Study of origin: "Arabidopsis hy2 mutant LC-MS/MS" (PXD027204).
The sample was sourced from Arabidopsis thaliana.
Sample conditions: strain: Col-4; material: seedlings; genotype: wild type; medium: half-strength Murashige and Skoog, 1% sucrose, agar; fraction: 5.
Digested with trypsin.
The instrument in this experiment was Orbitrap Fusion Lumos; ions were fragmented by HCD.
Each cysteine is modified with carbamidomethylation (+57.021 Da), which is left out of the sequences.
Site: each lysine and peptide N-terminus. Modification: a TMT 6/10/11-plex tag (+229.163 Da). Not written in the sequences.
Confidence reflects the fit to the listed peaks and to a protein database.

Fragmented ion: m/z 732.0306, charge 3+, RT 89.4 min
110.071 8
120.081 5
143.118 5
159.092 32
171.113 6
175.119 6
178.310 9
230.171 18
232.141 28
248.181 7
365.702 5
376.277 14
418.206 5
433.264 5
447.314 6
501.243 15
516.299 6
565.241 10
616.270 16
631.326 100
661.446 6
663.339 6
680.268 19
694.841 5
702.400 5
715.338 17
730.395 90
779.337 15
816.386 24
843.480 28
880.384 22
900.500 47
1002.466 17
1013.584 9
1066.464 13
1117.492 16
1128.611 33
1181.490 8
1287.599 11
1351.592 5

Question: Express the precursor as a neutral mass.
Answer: That works out to 2193.070 Da: (m/z − 1.00728) × 3.

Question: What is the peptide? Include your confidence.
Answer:
* GTGADVIGLDWTVDM(+15.99)ADGR (confidence 0.99)

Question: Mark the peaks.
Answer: 175.119 [y1], 232.141 [y2], 418.206 [y4], 565.241 [y5], 680.268 [y6], 779.337 [y7], 880.384 [y8], 1066.464 [y9], 1181.490 [y10], 1351.592 [y12], 516.299 [b4], 631.326 [b5], 730.395 [b6], 843.480 [b7], 900.500 [b8], 1013.584 [b9], 1128.611 [b10], 501.243 [y5-CH4SO], 616.270 [y6-CH4SO], 715.338 [y7-CH4SO], 816.386 [y8-CH4SO], 1002.466 [y9-CH4SO], 1117.492 [y10-CH4SO], 1287.599 [y12-CH4SO], 702.400 [a6], 143.118 [int(IG-CO)], 171.113 [int(IG)], 159.092 [imm W], 230.171 [intact tag]